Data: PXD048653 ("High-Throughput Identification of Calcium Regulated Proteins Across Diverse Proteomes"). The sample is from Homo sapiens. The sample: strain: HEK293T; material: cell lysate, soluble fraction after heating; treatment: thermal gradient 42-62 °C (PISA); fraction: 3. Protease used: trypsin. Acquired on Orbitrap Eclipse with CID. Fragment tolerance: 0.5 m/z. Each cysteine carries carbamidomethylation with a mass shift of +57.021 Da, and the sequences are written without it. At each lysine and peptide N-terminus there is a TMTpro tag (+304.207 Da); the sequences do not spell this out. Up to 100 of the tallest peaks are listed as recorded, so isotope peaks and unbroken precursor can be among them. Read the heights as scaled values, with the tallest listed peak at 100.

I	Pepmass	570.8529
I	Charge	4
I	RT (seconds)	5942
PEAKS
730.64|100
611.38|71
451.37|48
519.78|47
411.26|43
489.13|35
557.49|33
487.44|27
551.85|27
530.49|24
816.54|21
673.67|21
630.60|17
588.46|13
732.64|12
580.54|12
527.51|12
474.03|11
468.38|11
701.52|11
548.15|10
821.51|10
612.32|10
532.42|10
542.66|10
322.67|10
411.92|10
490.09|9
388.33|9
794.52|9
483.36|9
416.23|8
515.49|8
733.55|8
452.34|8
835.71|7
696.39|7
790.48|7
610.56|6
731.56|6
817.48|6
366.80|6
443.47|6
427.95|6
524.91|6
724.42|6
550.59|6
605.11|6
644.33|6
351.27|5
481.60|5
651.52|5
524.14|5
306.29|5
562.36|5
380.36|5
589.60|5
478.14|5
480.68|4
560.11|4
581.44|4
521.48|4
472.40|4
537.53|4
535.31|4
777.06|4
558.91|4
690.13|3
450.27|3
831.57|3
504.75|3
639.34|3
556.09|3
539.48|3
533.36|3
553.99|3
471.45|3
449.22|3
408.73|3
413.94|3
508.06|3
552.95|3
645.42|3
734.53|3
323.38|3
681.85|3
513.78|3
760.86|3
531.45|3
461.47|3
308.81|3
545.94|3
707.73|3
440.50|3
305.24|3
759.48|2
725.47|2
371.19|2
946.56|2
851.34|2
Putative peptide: AIVIDPKNPLCK
Estimated probability: 99%
Modifications: only the fixed ones | Formula: C85[13C]21H181N19[15N]6O26S | Intensity explained: 43% | Taxon: Homo sapiens | Measured neutral mass: 2279.382 Da | Residues whose order the peaks leave open: A1-V3, P6-K7
Ion assignments:
mz,ion
411.26,y4++
451.37,y1
452.34,y1 isotope
468.38,y5++
489.13,y7+++
527.51,y8+++
588.46,b3
589.60,b3 isotope
611.38,y2
612.32,y2 isotope
673.67,b7++
701.52,b4
724.42,y3
725.47,y3 isotope
730.64,b8++
816.54,b5
817.48,b5 isotope
821.51,y4